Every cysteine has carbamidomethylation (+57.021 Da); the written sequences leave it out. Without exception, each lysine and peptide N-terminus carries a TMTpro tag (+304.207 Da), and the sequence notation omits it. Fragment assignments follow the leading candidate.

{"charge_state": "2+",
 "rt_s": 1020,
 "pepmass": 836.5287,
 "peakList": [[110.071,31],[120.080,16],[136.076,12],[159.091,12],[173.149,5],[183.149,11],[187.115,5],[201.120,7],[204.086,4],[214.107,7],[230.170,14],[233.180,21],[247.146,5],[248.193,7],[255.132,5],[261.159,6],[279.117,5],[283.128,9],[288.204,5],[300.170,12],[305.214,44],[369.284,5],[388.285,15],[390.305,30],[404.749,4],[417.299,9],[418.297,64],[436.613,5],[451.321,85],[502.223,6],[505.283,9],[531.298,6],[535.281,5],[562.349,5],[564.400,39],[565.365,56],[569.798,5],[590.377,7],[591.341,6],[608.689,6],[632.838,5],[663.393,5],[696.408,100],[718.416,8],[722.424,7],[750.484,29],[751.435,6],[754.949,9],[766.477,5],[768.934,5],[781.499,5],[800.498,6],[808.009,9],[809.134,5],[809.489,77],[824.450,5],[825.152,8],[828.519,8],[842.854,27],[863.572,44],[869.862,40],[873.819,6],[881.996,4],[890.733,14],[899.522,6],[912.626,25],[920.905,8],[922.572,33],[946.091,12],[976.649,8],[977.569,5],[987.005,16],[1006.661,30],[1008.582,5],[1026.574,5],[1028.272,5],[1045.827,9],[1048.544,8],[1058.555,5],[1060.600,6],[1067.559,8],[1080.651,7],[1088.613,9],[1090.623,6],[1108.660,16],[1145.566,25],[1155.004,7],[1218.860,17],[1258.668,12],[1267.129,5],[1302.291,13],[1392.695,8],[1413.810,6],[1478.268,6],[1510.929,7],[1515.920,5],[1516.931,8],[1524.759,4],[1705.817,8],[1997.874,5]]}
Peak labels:
y1 +K 451.321
y2 +L 564.400
y3 +W 750.484
y4 +L 863.572
y5 +I 976.649
b1 +L 418.297
b2 +F 565.365
b3 +M 696.408
b4 +I 809.489
b5 +L 922.572
b6 +W 1108.660
b6-H2O 1090.623
a1 390.305
a4 781.499
a6 1080.651
int. FM 279.117
int. LW 300.170
int. FMIL 505.283
Imm-F 120.080
Imm-W 159.091
tag ion 305.214
Candidate peptides:
1) LFMILWLK (confidence 0.99)
Modifications: only the fixed ones
Molecular formula: C71[13C]14H136N12[15N]4O15S
Monoisotopic mass: 1671.0443 Da
Observed mass: 1671.043 Da
Order not fixed by the main ion series: none

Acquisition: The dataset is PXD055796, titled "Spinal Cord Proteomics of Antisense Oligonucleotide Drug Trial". Sample: Homo sapiens. Sample conditions: run type: fraction series; material: spinal cord tissue; extract: high-pH reversed-phase peptide fraction; fraction: 87. Proteolytic enzyme: trypsin. MS2 spectra: HCD, acquired on Orbitrap Astral.